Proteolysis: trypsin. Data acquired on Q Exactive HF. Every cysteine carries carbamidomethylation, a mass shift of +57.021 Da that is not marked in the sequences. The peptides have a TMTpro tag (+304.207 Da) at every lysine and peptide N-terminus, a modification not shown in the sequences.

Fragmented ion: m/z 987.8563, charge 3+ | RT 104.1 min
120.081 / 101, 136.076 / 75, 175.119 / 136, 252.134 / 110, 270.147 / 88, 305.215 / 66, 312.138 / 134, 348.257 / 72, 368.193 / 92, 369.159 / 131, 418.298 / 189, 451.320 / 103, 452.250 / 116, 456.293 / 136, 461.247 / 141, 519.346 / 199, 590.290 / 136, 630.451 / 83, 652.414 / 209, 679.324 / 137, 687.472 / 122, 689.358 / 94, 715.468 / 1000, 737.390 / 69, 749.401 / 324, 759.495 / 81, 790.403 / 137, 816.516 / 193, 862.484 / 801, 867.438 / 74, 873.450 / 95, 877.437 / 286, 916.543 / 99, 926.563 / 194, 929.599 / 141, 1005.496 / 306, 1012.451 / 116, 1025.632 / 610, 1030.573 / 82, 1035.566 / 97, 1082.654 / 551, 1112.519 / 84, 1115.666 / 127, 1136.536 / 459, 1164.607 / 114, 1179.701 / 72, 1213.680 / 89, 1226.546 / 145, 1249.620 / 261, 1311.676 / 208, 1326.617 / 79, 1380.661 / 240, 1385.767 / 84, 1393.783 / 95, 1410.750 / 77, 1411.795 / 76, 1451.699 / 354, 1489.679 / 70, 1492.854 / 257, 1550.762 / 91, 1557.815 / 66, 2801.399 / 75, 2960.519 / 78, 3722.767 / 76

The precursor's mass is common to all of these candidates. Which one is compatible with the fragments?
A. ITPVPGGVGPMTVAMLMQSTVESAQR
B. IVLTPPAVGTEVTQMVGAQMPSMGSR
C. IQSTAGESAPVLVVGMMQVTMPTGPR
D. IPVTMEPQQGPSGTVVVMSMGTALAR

The answer is A, ITPVPGGVGPMTVAMLMQSTVESAQR.

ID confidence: near certain, 99%
Ion assignments: 175.119 = y_1, 305.215 = whole tag, 368.193 = int(PGGVG), 418.298 = b_1, 461.247 = y_4, 519.346 = b_2, 590.290 = y_5, 687.472 = a_4, 689.358 = y_6, 715.468 = b_4, 790.403 = y_7, 877.437 = y_8, 926.563 = b_7, 1005.496 = y_9, 1025.632 = b_8, 1082.654 = b_9, 1136.536 = y_10, 1179.701 = b_10, 1249.620 = y_11, 1380.661 = y_12, 1393.783 = b_12-H2O, 1411.795 = b_12, 1451.699 = y_13, 1492.854 = b_13-H2O, 1550.762 = y_14